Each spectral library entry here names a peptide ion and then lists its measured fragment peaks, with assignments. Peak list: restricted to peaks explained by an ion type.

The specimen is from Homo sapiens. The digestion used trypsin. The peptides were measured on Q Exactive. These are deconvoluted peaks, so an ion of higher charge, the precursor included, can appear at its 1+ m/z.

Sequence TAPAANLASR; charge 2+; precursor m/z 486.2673
112.087 8 immonium R-NH3 / 145.097 44 a2 / 158.093 9 y1-NH3 / 173.092 20 b2 / 175.120 40 y1 /
240.134 14 internal APA / 270.145 25 b3 / 333.187 17 y3 / 446.273 11 y4 / 560.311 21 y5 /
631.351 75 y6 / 702.389 63 y7 / 799.442 100 y8
Probability: 99%